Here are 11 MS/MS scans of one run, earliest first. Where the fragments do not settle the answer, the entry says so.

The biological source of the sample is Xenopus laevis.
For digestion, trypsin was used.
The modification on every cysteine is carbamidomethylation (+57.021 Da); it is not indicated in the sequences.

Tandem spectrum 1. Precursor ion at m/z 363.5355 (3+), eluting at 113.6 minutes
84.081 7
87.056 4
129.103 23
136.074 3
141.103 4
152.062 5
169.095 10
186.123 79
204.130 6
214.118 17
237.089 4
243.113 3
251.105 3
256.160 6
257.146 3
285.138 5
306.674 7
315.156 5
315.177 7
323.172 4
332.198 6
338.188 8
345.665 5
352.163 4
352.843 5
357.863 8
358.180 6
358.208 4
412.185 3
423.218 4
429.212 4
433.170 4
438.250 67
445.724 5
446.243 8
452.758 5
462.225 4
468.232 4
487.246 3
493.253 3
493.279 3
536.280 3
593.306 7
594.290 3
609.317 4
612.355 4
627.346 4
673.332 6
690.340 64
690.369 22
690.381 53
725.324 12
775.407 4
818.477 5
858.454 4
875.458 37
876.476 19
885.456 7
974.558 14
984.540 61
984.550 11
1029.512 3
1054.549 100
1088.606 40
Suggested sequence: NVGKPFNQGK, very high, 99%
Calculated mass: 1087.5774 Da
Backbone bonds with an ion: 8 of 9
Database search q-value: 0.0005
Ion assignments:
84.081: imm(K-NH3)
87.056: a1
129.103: y1-H2O
186.123: a2
204.130: y2
214.118: b2
315.156: y3-NH3
332.198: y3
357.863: p-NH3 3+
429.212: y4-NH3
438.250: y8 2+
446.243: y4
593.306: y5
673.332: y6-NH3
690.369: y6
818.477: y7
858.454: y8-NH3
875.458: y8
876.476: y8 M+1
885.456: b8
974.558: y9
1088.606: p

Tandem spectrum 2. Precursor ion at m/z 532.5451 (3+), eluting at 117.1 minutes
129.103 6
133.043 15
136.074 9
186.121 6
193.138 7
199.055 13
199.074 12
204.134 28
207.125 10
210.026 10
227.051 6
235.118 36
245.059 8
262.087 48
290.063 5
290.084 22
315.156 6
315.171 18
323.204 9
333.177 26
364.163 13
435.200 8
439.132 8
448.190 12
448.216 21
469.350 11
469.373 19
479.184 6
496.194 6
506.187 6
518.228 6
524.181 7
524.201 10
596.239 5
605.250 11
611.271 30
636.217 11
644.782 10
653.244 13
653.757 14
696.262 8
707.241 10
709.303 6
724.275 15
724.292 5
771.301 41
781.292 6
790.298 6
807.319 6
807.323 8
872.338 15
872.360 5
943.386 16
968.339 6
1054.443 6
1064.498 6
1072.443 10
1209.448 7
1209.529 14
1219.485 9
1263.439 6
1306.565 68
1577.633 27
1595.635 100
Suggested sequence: CEPHEATCYDEGK, very high, 99%
Calculated mass: 1594.6028 Da
Backbone bonds with an ion: 10 of 12
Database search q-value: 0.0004
Source protein: Fibronectin (LOC121393057, A0A1L8EWN9)
Ion assignments:
129.103: y1-H2O
133.043: a1
136.074: imm(Y)
186.121: y2-H2O
204.134: y2
207.125: int. PH-CO
235.118: int. PH
262.087: a2
290.084: b2
315.171: y3-H2O
333.177: y3
364.163: int. EPH
435.200: int. PHEA
439.132: int. CYD
448.216: y4
496.194: a4
506.187: b4-H2O
524.201: b4
596.239: y10-H2O 2+
605.250: y10 2+
611.271: y5
644.782: y11-H2O 2+
653.244: b5
653.757: y11 2+
709.303: y12-H2O 2+
724.275: b6
771.301: y6
807.319: b7-H2O
872.338: y7
943.386: y8
1054.443: y9-H2O
1072.443: y9
1209.448: y10
1263.439: b10
1306.565: y11
1595.635: p

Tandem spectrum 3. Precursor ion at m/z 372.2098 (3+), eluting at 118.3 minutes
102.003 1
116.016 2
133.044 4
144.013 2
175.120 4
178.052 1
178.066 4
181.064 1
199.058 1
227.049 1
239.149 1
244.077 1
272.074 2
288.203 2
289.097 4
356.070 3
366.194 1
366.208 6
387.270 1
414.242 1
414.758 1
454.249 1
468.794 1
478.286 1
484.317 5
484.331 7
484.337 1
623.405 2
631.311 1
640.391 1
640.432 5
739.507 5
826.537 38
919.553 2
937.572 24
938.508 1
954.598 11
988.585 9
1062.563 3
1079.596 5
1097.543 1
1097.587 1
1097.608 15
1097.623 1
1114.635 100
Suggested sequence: CQSVRPVLR, very high, 99%
Calculated mass: 1113.6077 Da
Backbone bonds with an ion: 8 of 8
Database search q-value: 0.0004
Ion assignments:
133.044: a1
175.120: y1
272.074: b2-NH3
288.203: y2
289.097: b2
366.208: p-H2O 3+
387.270: y3
468.794: y8-H2O 2+
484.331: y4
623.405: y5-NH3
631.311: b5
640.432: y5
739.507: y6
826.537: y7
937.572: y8-NH3
954.598: y8
1114.635: p

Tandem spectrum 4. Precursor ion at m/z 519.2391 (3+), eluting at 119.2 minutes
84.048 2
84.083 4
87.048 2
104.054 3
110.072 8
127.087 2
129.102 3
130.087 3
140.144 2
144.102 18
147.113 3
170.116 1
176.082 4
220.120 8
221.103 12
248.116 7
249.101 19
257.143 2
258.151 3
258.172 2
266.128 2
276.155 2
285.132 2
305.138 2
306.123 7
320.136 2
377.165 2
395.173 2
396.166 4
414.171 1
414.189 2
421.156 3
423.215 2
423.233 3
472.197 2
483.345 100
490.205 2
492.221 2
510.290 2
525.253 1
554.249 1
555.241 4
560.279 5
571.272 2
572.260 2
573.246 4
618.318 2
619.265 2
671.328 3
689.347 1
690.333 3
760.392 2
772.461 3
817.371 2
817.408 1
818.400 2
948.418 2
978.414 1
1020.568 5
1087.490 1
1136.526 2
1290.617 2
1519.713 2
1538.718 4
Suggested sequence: QHGPSTMEQHFEK, very high, 99%
Calculated mass: 1554.6885 Da
Backbone bonds with an ion: 9 of 12
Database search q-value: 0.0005
Ion assignments:
84.083: imm(K-NH3)
104.054: imm(M)
110.072: imm(H)
129.102: y1-H2O
130.087: y1-NH3
147.113: y1
248.116: b2-H2O
249.101: b2-NH3
258.151: y2-H2O
266.128: b2
276.155: y2
305.138: b3-H2O
306.123: b3-NH3
395.173: int. EQH
396.166: int. HFE-H2O
414.171: int. HFE
423.215: y3
490.205: b5-NH3
525.253: y8 2+
560.279: y4
671.328: y5-NH3
817.371: y6
948.418: y7
978.414: b9-H2O
1136.526: y9
1290.617: y11

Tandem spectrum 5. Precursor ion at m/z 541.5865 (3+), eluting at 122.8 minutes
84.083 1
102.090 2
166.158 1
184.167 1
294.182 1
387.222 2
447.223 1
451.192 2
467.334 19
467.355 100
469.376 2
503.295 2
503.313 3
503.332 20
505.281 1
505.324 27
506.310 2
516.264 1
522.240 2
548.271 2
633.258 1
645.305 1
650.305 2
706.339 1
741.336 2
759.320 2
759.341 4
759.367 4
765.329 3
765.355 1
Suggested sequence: RMVEENVDQACSGK, high, 90%
Calculated mass: 1621.7188 Da
Backbone bonds with an ion: 8 of 13
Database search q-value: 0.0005
Source protein: Kunitz-type serine protease inhibitor isoform X1 (spint2.L, A0A1L8F8R8)
Ion assignments:
84.083: imm(K-NH3)
387.222: b3
451.192: y4
516.264: b4
522.240: y5
633.258: y6-NH3
645.305: b5
650.305: y6
741.336: b6-H2O
759.341: b6
765.329: y7

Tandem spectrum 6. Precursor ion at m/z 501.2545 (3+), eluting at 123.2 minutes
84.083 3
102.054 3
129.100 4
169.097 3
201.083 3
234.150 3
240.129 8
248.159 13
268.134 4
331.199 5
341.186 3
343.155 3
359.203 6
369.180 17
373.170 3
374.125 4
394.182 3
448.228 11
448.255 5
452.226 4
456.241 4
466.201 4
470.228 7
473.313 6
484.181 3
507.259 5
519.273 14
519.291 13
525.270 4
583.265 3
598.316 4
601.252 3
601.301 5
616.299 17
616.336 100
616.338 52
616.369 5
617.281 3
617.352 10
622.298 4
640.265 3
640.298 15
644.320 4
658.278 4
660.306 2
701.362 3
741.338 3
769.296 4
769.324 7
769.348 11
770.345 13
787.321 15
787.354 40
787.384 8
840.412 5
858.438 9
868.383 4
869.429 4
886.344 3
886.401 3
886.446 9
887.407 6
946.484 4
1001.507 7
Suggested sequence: EGVKEDEVPAAETK, high, 90%
Calculated mass: 1500.7308 Da
Backbone bonds with an ion: 6 of 13
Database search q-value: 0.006
Ion assignments:
84.083: imm(K-NH3)
102.054: a1
129.100: y1-H2O
169.097: int. PA
201.083: int. AE
240.129: int. PAA
248.159: y2
268.134: b3-H2O
359.203: y3-H2O
369.180: int. PAAE
373.170: int. KED
394.182: b7 2+
448.228: y4
470.228: int. PAAET
519.273: y5
525.270: b5-H2O
598.316: y6-H2O
616.336: y6
640.298: b6-H2O
658.278: b6
769.348: b7-H2O
770.345: b7-NH3
787.354: b7
868.383: b8-H2O
886.401: b8

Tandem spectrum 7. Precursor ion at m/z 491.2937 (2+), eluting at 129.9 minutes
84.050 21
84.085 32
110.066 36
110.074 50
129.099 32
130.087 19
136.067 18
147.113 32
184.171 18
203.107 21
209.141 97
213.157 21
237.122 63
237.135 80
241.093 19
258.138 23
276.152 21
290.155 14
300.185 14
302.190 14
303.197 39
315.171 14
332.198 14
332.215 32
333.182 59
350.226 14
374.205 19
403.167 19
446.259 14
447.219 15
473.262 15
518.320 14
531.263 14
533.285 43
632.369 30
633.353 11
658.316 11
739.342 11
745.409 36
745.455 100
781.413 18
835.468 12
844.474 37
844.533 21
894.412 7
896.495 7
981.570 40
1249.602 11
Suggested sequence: HVLVSLGEK, very high, 99%
Calculated mass: 980.5655 Da
Backbone bonds with an ion: 8 of 8
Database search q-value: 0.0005
Ion assignments:
110.074: imm(H)
129.099: y1-H2O
130.087: y1-NH3
147.113: y1
209.141: a2
213.157: int. VL
237.135: b2
258.138: y2-H2O
276.152: y2
315.171: y3-H2O
332.215: b3-H2O
333.182: y3
350.226: b3
446.259: y4
518.320: b5-H2O
533.285: y5
632.369: y6
745.455: y7
835.468: b8
844.533: y8
981.570: p

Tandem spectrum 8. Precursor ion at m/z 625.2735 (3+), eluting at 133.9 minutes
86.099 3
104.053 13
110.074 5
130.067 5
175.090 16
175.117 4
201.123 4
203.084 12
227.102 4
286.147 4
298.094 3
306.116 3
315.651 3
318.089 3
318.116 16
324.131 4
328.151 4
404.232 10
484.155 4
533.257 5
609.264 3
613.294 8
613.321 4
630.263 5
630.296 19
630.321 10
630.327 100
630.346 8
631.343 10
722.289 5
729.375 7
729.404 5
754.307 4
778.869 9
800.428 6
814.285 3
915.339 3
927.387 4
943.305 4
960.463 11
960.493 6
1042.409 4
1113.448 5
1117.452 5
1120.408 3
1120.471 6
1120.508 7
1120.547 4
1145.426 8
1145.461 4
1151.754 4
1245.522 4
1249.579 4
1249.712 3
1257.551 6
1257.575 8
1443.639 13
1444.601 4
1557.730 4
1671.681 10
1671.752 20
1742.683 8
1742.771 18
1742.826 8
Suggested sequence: MADIGEHCCAVPETQR, very high, 99%
Calculated mass: 1872.7917 Da
Backbone bonds with an ion: 13 of 15
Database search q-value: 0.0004
Ion assignments:
86.099: imm(L/I)
104.053: imm(M)
110.074: imm(H)
175.090: a2
175.117: y1
203.084: b2
227.102: int. PE
286.147: y2-NH3
298.094: int. HC
306.116: int. GEH-H2O
318.116: b3
324.131: int. GEH
328.151: int. PET
404.232: y3
533.257: y4
613.294: y5-NH3
630.321: y5
722.289: y12 2+
729.375: y6
754.307: b7
778.869: y13 2+
800.428: y7
960.463: y8
1120.471: y9
1145.426: b10
1257.551: y10
1443.639: y12
1671.752: y14
1742.771: y15

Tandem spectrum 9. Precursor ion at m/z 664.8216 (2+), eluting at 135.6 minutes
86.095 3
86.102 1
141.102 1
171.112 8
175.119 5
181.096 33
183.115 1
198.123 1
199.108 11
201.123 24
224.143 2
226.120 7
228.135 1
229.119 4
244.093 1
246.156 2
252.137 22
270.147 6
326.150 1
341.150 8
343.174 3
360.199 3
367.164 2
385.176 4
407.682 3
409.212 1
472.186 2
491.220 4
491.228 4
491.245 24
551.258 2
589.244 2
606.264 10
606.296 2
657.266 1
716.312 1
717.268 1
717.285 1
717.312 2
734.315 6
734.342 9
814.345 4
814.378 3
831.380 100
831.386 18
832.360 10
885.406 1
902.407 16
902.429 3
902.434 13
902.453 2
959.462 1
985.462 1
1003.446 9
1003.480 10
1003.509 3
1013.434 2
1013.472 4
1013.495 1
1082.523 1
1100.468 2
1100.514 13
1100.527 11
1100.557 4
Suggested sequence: DIPTAPQDMNAR, very high, 99%
Calculated mass: 1327.6190 Da
Backbone bonds with an ion: 10 of 11
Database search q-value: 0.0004
Source protein: Uroplakin-2-like (LOC108696751, A0A8J0TBU3)
Ion assignments:
86.095: imm(L/I)
171.112: int. PT-CO
175.119: y1
181.096: int. PT-H2O
198.123: int. PQ-CO
199.108: int. PT
201.123: a2
226.120: int. PQ
229.119: b2
244.093: int. QD
246.156: y2
252.137: int. PTA-H2O
270.147: int. PTA
341.150: int. PQD
343.174: y3-NH3
360.199: y3
407.682: y7-NH3 2+
409.212: b4-H2O
472.186: int. PQDM
491.245: y4
589.244: y5-NH3
606.264: y5
657.266: int. PQDMNA
716.312: y6-H2O
717.312: y6-NH3
734.315: y6
814.345: y7-NH3
831.380: y7
885.406: y8-NH3
902.407: y8
985.462: y9-H2O
1003.446: y9
1082.523: y10-H2O
1100.514: y10

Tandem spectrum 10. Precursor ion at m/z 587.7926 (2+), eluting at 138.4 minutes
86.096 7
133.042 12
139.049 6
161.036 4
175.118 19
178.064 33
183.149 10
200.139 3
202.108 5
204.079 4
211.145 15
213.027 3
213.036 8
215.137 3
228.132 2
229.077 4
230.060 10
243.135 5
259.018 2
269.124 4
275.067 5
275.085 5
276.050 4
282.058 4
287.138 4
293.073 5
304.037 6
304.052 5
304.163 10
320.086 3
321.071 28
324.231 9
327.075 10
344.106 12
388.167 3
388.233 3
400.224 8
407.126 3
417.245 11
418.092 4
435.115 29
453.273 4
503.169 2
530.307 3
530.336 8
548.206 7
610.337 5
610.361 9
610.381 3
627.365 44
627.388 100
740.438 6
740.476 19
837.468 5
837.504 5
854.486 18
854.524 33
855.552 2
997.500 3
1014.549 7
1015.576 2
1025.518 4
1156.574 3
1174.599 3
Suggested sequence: CCNLPLLER, low, 50%; alternatively CCNIPLLER, low, 50%
These differ only by I and L, which have the same mass.
Ion assignments for the first candidate:
86.096: imm(L/I)
133.042: a1
175.118: y1
183.149: int. LP-CO
200.139: int. NL-CO
211.145: int. LP
215.137: int. LE-CO
228.132: int. NL
243.135: int. LE
275.085: int. CN
287.138: y2-NH3
293.073: a2
304.163: y2
321.071: b2
324.231: int. LPL
388.167: int. CNL
400.224: y3-NH3
407.126: a3
417.245: y3
418.092: b3-NH3
435.115: b3
453.273: int. PLLE
530.336: y4
548.206: b4
610.361: y5-NH3
627.388: y5
740.476: y6
837.504: y7-NH3
854.524: y7
1014.549: y8

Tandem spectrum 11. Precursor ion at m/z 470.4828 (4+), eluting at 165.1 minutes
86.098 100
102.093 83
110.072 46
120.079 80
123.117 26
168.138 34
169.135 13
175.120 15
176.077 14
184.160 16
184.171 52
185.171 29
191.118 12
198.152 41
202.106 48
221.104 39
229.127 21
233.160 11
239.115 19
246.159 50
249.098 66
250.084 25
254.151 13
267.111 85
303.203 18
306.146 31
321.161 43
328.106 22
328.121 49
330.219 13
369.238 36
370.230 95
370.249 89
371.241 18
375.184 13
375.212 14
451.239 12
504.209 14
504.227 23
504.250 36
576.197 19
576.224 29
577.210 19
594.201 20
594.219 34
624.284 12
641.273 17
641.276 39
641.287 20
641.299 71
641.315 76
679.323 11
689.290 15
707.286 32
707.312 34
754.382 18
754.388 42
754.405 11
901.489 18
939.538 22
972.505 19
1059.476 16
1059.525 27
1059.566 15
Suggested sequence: EHPDDLLSAFIHEEAR, very high, 99%
Calculated mass: 1877.8908 Da
Backbone bonds with an ion: 12 of 15
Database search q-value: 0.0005
Ion assignments:
86.098: imm(L/I)
110.072: imm(H)
120.079: imm(F)
175.120: y1
229.127: y2-NH3
239.115: a2
246.159: y2
249.098: b2-H2O
267.111: b2
306.146: int. SAF
321.161: y5 2+
328.121: int. PDD
375.212: y3
451.239: y7 2+
504.250: y4
576.197: b5-H2O
594.219: b5
624.284: y5-NH3
641.299: y5
641.315: int. PDDLLS
679.323: b12-H2O 2+
689.290: b6-H2O
707.312: b6
754.382: y6
901.489: y7
972.505: y8
1059.525: y9